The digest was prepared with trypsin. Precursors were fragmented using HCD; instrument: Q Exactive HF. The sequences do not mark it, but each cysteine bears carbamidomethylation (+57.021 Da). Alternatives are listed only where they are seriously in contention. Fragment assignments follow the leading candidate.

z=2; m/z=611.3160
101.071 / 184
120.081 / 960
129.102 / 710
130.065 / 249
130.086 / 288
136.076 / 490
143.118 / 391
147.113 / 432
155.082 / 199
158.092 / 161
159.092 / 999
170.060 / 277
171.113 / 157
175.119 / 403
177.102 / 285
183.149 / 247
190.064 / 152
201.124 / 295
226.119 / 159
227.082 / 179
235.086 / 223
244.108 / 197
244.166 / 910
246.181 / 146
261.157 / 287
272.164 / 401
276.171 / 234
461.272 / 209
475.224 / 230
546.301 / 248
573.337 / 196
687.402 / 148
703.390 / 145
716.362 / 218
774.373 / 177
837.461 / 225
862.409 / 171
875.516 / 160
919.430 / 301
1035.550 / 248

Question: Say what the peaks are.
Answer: 101.071 imm. Q, 120.081 imm. F, 129.102 y1-H2O, 130.086 y1-NH3, 147.113 y1, 159.092 imm. W, 244.108 b2, 261.157 y2, 461.272 y4, 703.390 y6, 1035.550 y9

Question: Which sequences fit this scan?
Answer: WGFQELSLNK (prob. 99%)

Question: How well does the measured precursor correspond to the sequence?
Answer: The calculated m/z comes out at 611.3168, for an error of -1.2 ppm.